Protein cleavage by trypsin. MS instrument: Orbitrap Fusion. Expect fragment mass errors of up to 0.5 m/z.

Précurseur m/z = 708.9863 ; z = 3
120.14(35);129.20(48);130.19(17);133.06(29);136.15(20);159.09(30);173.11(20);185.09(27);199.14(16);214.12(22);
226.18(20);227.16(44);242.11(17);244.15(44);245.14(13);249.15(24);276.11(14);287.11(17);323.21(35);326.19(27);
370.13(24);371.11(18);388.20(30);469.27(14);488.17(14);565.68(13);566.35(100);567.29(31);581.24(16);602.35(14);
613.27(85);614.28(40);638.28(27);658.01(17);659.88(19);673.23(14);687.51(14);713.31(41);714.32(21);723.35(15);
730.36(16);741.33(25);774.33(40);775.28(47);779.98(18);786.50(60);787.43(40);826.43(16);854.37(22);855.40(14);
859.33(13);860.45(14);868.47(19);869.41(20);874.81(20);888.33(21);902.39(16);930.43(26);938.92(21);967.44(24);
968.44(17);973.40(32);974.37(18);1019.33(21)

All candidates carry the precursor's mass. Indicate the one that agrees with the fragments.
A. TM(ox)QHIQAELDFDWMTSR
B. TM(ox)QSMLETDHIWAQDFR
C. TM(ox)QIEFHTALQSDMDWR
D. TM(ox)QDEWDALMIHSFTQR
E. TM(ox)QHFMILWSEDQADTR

Answer: D, TM(ox)QDEWDALMIHSFTQR. Matched b and y ions: 5 for A, 5 for B, 4 for C, 13 for D and 5 for E.

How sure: 0.99
Identified fragments: 120.14 (imm(F)); 159.09 (imm(W)); 249.15 (b2); 276.11 (y4++); 388.20 (y6++); 602.35 (y10++); 638.28 (y5); 659.88 (y11++); 775.28 (y6); 874.81 (y14++); 888.33 (y7); 938.92 (y15++); 1019.33 (y8)